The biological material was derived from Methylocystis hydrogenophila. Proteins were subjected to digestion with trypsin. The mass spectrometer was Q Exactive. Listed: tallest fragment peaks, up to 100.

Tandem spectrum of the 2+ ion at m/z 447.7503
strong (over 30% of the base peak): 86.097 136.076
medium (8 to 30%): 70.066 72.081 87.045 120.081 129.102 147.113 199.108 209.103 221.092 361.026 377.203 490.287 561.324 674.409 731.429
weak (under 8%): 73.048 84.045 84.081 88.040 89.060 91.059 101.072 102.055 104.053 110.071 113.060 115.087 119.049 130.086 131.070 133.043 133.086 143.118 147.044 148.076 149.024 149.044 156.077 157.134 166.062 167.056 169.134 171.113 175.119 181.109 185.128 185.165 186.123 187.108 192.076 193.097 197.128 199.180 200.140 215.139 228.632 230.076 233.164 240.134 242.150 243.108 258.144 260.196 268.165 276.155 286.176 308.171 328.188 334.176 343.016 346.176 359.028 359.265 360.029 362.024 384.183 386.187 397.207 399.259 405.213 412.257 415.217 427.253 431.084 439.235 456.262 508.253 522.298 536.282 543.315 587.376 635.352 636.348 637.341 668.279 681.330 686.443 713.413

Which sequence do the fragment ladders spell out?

With a charge of 2+, the precursor at m/z 447.7503 amounts to 893.486 Da as a neutral molecule.

Series: y; read from: C-terminus; start: water plus a proton (19.018):
y1 147.113: +128.095 = K
y2 276.155: +129.042 = E
y3 377.203: +101.048 = T
y4 490.287: +113.084 = L/I
y5 561.324: +71.037 = A
y6 674.409: +113.085 = L/I
y7 731.429: +57.020 = G
Going from the last y ion to the whole peptide (MH+): 163.06 = Y

b ions read from the N-terminal end; the starting point is a proton (1.007):
b2 221.092: +220.085 = possibly G + Y (order not shown)
b3 334.176: +113.084 = L/I
b4 405.213: +71.037 = A

Peptide matched to the spectrum: YGIALTEK, computed mass 893.486 Da. The masses do not tell L from I, so that choice is not read from the ladders.

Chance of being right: 99%
Matched peaks:
mz,ion
147.113,y1 +K
276.155,y2 +E
377.203,y3 +T
490.287,y4 +L
561.324,y5 +A
674.409,y6 +I
731.429,y7 +G
221.092,b2 +YG
334.176,b3 +I
405.213,b4 +A
129.102,y1-H2O
130.086,y1-NH3
258.144,y2-H2O
543.315,y5-H2O
713.413,y7-H2O
193.097,a2
439.235,prec-NH3^2
143.118,GI-CO internal
157.134,IA-CO internal
171.113,GI internal
185.128,IA internal
197.128,LT-H2O internal
215.139,LT internal
242.150,GIA internal
268.165,ALT-H2O internal
286.176,ALT internal
399.259,IALT internal
415.217,ALTE internal
84.045,immonium E-H2O
84.081,immonium K-NH3
86.097,immonium L/I
102.055,immonium E
136.076,immonium Y
Another precursor seems to contribute: AHVLDVLK/2 at m/z 447.77, with b2 209.103, y2 260.196, b3 308.171, y3 359.265, b5 536.282, y5 587.376, b6 635.352, y6 686.443